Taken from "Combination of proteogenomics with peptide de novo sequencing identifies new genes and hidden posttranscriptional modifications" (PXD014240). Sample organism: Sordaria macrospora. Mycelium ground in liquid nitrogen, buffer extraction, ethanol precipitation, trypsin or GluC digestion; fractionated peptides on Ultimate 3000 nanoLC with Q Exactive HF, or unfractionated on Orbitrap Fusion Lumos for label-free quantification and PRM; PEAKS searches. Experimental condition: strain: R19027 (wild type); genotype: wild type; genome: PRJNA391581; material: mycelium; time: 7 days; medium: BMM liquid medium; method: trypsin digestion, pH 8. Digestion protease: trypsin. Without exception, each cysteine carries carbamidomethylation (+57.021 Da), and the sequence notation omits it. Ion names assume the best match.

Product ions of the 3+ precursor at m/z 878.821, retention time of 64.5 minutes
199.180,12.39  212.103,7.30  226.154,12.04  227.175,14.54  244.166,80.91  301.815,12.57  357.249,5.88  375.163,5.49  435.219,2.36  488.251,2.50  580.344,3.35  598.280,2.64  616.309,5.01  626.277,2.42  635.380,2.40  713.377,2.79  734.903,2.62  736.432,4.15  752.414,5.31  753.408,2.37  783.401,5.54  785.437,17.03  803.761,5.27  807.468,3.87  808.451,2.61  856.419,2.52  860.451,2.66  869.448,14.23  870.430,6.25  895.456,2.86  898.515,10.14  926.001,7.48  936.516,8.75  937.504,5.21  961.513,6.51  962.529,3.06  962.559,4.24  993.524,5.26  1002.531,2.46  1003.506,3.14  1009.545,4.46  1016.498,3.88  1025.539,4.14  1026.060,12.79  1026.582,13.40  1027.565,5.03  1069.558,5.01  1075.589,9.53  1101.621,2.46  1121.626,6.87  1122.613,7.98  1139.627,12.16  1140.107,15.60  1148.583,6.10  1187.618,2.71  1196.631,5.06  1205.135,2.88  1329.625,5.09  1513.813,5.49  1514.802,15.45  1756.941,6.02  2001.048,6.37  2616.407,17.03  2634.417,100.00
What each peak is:
244.166  y2 +PK
357.249  y3 +I
785.437  y7
898.515  y8 +I
1026.582  y9 +Q
1513.813  y13
227.175  b2 +LL
635.380  b6
736.432  b7 +T
807.468  b8 +A
936.516  b9 +E
993.524  b10 +G
1121.626  b11 +K
1025.539  b19++
1139.627  b21++ +VE
226.154  y2-H2O
1009.545  y9-NH3
860.451  b16-NH3++
1187.618  b22-NH3++
199.180  a2
375.163  int PNY
488.251  int PNYL
616.309  int PNYLQ
Match: LLLGTHTAEGKPNYLQIAEVEIPK
Probability correct: 99%
Other contenders: n/a
Matched intensity: 42% | Cleavages seen: 13 of 23 | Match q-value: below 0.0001 | Species: Sordaria macrospora | Precursor neutral mass: 2633.441 Da | Order not fixed by the main ion series: L3-H6, P12-L15, A18-E19, V20-E21, P23-K24